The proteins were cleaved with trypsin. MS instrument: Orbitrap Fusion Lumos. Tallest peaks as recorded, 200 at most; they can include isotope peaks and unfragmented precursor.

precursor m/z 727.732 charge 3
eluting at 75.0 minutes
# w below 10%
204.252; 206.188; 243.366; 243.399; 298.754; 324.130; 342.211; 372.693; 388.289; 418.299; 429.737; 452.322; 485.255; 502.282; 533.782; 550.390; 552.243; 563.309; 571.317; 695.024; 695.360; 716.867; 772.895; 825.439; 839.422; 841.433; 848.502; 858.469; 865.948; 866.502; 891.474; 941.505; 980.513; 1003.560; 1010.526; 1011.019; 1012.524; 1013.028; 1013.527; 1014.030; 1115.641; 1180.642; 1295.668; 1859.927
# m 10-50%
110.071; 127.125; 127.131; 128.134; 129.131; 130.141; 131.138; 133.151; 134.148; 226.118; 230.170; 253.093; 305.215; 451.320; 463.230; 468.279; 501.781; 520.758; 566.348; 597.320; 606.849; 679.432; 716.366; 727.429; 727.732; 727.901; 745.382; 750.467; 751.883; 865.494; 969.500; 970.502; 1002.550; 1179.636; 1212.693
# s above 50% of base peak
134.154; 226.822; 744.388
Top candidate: (tmtpro)-YEFPQPLHDALDK(tmtpro)
Confidence: high, 99%
Other candidates: nothing close
PTMs: a TMTpro tag on the N-terminus and a TMTpro tag on K13 | Bond coverage: 12 of 12 | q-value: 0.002 | Observed mass: 2180.174 Da | Termini: one end was not made by the enzyme
Fragment ions: imm. H = 110.071, reporter = 127.125, reporter = 127.131, reporter = 128.134, reporter = 129.131, reporter = 130.141, reporter = 131.138, reporter = 133.151, reporter = 134.148, reporter = 134.154, int PQ = 226.118, int HD = 253.093, tag ion = 305.215, int HDA = 324.130, y1 = 451.320, y1 M+1 = 452.322, int PLHD = 463.230, b1 = 468.279, y6^2 = 501.781, y6^2 M+1 = 502.282, y2 = 566.348, b2 = 597.320, y8^2 = 606.849, y3 = 679.432, b9^2 = 716.366, b9^2 M+1 = 716.867, parent^3 = 727.732, b3 = 744.388, y4 = 750.467, b10^2 = 751.883, b4 = 841.433, y5 = 865.494, b12^2 = 865.948, y5 M+1 = 866.502, a5 = 941.505, b5 = 969.500, b5 M+1 = 970.502, y6 = 1002.550, y6 M+1 = 1003.560, y7 = 1115.641, b7 = 1179.636, b7 M+1 = 1180.642, y8 = 1212.693